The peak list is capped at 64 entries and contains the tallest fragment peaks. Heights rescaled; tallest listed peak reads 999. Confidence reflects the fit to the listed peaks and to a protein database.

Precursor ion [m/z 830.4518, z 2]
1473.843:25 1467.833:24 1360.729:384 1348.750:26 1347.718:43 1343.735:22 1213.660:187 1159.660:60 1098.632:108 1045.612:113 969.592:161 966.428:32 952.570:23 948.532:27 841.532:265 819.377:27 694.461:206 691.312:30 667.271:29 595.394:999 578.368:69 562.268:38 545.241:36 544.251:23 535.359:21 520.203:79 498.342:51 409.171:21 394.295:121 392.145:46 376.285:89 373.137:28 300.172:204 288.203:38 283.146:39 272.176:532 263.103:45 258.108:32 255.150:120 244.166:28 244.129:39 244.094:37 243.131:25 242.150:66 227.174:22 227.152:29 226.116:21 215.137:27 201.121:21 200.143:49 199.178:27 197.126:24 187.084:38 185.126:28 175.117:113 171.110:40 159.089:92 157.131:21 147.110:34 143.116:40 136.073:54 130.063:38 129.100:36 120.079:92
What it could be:
1. WIFDEQFVPPLLR [0.99]
Modifications: none | Calculated monoisotopic mass: 1658.8821 Da | Intensity explained: 72% | Order not shown by the fragments: W1-I2, P10-L11
Matched peaks: 595.394 -> y(5), 272.176 -> a(2), 1360.729 -> y(11), 841.532 -> y(7), 694.461 -> y(6), 300.172 -> b(2), 1213.660 -> y(10), 969.592 -> y(8), 175.117 -> y(1), 1098.632 -> y(9), 120.079 -> Imm-F, 159.089 -> Imm-W, 520.203 -> internal FDEQ, 578.368 -> y(5)-NH3, 498.342 -> y(4), 392.145 -> internal FDE, 263.103 -> internal FD, 288.203 -> y(2), 562.268 -> b(4), 258.108 -> internal EQ, 691.312 -> b(5), 373.137 -> internal DEQ, 819.377 -> b(6), 199.178 -> internal LL-CO, 197.126 -> internal VP, 952.570 -> y(8)-NH3, 227.174 -> internal LL

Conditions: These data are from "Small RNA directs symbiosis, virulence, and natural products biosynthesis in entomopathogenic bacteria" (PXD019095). Species: Photorhabdus laumondii. The proteins underwent trypsin digestion. These spectra were measured on Q Exactive.